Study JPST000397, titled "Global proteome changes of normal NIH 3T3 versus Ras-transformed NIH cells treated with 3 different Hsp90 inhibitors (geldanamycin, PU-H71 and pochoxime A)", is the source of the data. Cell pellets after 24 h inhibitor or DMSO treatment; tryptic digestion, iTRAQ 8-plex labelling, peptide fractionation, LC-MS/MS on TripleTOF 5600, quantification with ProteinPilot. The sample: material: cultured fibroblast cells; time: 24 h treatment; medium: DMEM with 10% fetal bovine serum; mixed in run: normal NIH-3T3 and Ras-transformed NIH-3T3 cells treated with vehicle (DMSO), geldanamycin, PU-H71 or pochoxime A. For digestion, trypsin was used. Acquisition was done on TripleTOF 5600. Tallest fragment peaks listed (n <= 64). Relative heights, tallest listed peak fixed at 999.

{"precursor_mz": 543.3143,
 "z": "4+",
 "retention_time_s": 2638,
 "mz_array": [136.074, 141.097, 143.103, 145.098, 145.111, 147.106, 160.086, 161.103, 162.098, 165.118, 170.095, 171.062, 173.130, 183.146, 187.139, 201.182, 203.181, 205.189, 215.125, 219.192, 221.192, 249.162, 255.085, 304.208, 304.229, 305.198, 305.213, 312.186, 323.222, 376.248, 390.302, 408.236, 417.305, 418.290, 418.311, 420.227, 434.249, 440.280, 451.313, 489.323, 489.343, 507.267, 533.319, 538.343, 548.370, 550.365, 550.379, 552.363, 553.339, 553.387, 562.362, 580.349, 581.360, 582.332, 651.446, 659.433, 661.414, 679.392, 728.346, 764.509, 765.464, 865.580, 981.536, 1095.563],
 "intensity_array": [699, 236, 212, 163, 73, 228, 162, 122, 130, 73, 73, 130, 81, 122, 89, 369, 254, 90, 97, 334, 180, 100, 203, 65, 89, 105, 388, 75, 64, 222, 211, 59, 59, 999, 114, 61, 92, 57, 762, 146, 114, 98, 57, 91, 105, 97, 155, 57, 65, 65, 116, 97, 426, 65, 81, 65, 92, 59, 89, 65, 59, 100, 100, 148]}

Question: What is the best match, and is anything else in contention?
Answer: [iTRAQ8plex]-IYIGDDNPLTLTVK[iTRAQ8plex] (confident)

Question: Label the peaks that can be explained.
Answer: y1 +K[iTRAQ8plex] at 451.313, y2 +V at 550.379, y3 +T at 651.446, y4 +L at 764.509, y5 +T at 865.580, b1 +[iTRAQ8plex]-I at 418.290, b2 +Y at 581.360, b6 at 981.536, b7 +N at 1095.563, a1 at 390.302, immonium Y at 136.074, tag ion at 305.213